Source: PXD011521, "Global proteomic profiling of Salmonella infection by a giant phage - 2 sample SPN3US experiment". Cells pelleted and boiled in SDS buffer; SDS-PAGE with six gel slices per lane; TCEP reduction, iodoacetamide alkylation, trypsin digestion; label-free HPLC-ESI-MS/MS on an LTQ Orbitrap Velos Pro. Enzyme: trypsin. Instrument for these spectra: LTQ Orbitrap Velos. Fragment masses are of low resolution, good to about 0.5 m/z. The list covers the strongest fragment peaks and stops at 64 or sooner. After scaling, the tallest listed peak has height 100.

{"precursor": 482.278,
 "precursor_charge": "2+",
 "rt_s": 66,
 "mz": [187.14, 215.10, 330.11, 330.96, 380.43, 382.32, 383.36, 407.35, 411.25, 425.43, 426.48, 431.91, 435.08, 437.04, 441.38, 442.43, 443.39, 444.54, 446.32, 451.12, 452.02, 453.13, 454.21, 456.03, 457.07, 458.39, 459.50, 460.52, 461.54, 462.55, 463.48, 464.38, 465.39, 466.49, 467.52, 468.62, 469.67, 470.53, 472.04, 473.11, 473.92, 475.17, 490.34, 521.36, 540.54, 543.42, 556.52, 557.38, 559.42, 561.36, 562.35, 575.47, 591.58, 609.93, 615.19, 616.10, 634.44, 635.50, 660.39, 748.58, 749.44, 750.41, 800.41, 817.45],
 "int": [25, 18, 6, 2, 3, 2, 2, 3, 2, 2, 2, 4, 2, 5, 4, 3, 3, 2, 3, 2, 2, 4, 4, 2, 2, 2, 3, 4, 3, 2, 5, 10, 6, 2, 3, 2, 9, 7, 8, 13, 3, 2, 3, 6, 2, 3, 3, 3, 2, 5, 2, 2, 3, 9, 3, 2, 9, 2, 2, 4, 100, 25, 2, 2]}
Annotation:
407.35 y3
521.36 y4
634.44 y5
749.44 y6
215.10 b2
330.11 b3
557.38 b5
817.45 b7
800.41 b7-NH3
187.14 a2
473.11 precursor-H2O++
635.50 y5 M+1
750.41 y6 M+1
Peptide: TLN(deam)LNFIK
Probability: 99%
Next best: n/a
PTMs: deamidation on N3
Chemical formula: C45H74N10O13
Theoretical neutral mass: 962.5437 Da
Share of listed intensity explained: 55%
Cleavages seen: 5 of 7
Neutral mass: 962.541 Da
Residues whose order the peaks leave open: T1-L2, F6-I7